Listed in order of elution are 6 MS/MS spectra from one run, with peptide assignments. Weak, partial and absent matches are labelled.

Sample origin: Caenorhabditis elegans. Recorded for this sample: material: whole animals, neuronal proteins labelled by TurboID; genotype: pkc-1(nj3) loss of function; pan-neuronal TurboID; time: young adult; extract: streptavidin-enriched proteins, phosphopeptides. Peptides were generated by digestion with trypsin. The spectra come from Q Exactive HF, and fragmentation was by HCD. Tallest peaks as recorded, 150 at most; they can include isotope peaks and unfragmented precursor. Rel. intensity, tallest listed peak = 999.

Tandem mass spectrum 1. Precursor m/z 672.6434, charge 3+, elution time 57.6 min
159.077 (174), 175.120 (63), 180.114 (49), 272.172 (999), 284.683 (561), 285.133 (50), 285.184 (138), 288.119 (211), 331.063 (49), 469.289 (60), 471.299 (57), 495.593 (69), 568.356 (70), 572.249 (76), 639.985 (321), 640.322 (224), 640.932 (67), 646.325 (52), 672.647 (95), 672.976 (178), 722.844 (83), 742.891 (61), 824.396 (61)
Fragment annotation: y1 +R 175.120, y2 +P 272.172, y13++ 722.844, b2 +SA 159.077, b3 +E 288.119, b5 +FH 572.249, y4-H3PO4 469.289, precursor-H3PO4+++ 639.985, precursor+++ 672.647, internal FH 285.133, precursor-H3PO4+++ 13C 640.322, precursor+++ 13C 672.976
First choice: SAEFHSSSNSSSLKKS(ph)PR
Estimated confidence: probable
Modified residues: phosphorylation on S16
Error: -1.3 ppm
Share of listed intensity explained: 67%
From protein: Protein pad-1 (pad-1, Q9XW10)

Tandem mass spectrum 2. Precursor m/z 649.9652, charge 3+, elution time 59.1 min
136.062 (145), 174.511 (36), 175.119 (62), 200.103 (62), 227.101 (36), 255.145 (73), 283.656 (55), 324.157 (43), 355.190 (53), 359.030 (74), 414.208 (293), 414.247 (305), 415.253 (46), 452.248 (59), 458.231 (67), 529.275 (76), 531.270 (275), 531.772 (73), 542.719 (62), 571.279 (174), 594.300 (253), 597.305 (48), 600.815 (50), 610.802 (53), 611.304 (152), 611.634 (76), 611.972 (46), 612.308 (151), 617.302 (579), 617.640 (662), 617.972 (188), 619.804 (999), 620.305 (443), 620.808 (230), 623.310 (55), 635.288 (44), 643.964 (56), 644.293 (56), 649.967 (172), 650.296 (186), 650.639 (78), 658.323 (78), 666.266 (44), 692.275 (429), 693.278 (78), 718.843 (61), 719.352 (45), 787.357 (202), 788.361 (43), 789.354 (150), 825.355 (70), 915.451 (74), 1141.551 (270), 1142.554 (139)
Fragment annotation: y1 +R 175.119, y4 +AAP 414.247, y5 +D 529.275, y6 +E 658.323, y7 +E 787.357, y8 +K 915.451, y8++ 458.231, y10 +PE 1141.551, y10++ 571.279, y11++ +P 619.804, y2-NH3 255.145, y11-H2O++ 610.802, b4-H3PO4 414.208, b6-H2O 692.275, b7-H3PO4++ 355.190, precursor-H3PO4+++ 617.302, precursor-H2O+++ 643.964, precursor+++ 649.967, internal PE 227.101, internal PPE 324.157, internal PPEK 452.248, y4 13C 415.253, precursor-H3PO4+++ 13C 617.640, precursor-H3PO4+++ 13C2 617.972, y11++ 13C 620.305, y11++ 13C2 620.808, precursor-H2O+++ 13C 644.293, precursor+++ 13C 650.296, b6-H2O 13C 693.278, y7 13C 788.361, y10 13C 1142.554
First choice: RTSS(ph)PTPPEKEEDAAPR
Estimated confidence: likely
Could also be: RTS(ph)SPTPPEKEEDAAPR [unlikely]; RT(ph)SSPTPPEKEEDAAPR [unlikely]
From protein: 5'-3' exoribonuclease 1 (xrn-1, Q9BHK7)

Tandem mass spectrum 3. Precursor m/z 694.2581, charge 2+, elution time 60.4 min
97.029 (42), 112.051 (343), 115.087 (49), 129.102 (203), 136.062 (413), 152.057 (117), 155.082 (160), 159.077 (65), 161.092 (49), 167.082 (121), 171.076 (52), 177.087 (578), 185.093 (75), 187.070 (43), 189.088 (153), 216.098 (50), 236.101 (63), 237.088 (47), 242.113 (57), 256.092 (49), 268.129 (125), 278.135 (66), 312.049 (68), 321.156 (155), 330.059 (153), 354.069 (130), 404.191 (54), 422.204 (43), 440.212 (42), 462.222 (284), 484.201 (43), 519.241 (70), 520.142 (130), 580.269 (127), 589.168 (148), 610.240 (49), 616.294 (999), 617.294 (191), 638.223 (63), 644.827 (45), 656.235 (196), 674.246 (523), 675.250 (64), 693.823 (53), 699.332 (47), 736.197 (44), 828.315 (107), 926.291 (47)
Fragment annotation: y2 +SA 177.087, y3 +T 278.135, y5 +PS 462.222, y6 +G 519.241, y7 +P 616.294, b2 +AD 187.070, b3 +S(ph) 354.069, b9 926.291, y8-CH4SO 699.332, b3-H3PO4 256.092, b5-H2O 520.142, b7-H3PO4 674.246, b9-H3PO4 828.315, a2 159.077, internal PG 155.082, internal ST-CO 161.092, internal PS-H2O 167.082, internal ST-H2O 171.076, internal PS 185.093, internal ST 189.088, internal GPS 242.113, internal PGPST 440.212, y7 13C 617.294, b7-H3PO4 13C 675.250
First choice: ADS(ph)PSSM(ox)PGPSTSA
Estimated confidence: probable
Modified residues: phosphorylation on S3 and oxidation on M7
Error: +0.4 ppm
Share of listed intensity explained: 60%
From protein: T-complex protein 11-like protein 1 (CELE_M05D6.2, G5ECL1)

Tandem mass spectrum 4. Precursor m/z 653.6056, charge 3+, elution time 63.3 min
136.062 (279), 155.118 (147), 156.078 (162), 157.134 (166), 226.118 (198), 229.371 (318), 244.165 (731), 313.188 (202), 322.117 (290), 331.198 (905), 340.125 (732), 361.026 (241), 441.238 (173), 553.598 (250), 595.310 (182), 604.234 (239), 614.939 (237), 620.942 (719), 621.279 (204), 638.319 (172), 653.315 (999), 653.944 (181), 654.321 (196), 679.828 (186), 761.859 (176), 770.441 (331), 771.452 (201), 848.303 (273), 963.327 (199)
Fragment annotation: y2 +PK 244.165, b3 +SDH 340.125, b5 +YT 604.234, b7 +ED 848.303, b8 +D 963.327, y3-H3PO4 313.188, y7-H3PO4 770.441, y12-H3PO4++ 679.828, b3-H2O 322.117, precursor-H3PO4+++ 620.942, precursor-H3PO4+++ 13C 621.279
First choice: SDHYTEDDQESLKS(ph)PK
Estimated confidence: possible
Could also be: SDHYTEDDQES(ph)LKSPK [possible]
From protein: AO13 ankyrin (unc-44, Q17343)

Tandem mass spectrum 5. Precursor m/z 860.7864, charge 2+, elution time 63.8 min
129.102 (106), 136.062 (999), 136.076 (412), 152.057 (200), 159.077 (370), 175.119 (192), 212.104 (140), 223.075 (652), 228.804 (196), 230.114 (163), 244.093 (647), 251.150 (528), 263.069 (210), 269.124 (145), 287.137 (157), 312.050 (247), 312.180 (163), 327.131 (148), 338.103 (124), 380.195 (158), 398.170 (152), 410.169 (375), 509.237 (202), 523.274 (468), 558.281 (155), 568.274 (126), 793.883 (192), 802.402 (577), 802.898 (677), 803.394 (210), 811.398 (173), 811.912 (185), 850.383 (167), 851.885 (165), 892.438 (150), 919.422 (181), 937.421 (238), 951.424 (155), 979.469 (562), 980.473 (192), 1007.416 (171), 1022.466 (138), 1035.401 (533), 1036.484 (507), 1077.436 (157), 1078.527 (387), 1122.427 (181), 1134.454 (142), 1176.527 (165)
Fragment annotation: y2 +M(ox)G 223.075, y3 +D 338.103, b2 +IH 251.150, b3 +E 380.195, y2-CH4SO 159.077, b9-H3PO4 1007.416, b10-H3PO4 1122.427, immonium Y 136.076
First choice: IHEAS(ph)EDNEDYDM(ox)G
Estimated confidence: probable
Modified residues: phosphorylation on S5 and oxidation on M13
Error: -1.4 ppm
Share of listed intensity explained: 19%
From protein: Serine/threonine-protein kinase akt-1 (akt-1, Q17941)

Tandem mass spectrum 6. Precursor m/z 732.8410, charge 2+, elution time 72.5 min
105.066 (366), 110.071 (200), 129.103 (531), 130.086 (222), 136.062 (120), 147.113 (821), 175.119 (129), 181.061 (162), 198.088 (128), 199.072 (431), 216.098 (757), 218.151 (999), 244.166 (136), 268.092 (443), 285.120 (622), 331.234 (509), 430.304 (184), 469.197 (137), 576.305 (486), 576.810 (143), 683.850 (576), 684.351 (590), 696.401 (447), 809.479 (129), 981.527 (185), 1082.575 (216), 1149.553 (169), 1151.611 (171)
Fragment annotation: y1 +K 147.113, y2 +A 218.151, y3 +I 331.234, y4 +V 430.304, y6 +HE 696.401, y7 +I 809.479, y9 +GD 981.527, y10 +T 1082.575, b2 +SQ 216.098, y1-H2O 129.103, y1-NH3 130.086, y11-H3PO4 1151.611, y11-H3PO4++ 576.305, b2-H2O 198.088, b2-NH3 199.072, b3-H3PO4 285.120, b9-H3PO4++ 469.197, b11-H3PO4 1149.553, precursor-H3PO4++ 683.850, immonium H 110.071, y11-H3PO4++ 13C 576.810, precursor-H3PO4++ 13C 684.351
First choice: SQS(ph)TGDIHEVIAK
Estimated confidence: confident
Modified residues: phosphorylation on S3
Error: +1.2 ppm
Share of listed intensity explained: 86%
From protein: RICTOR_N domain-containing protein (rict-1, G5EFN2)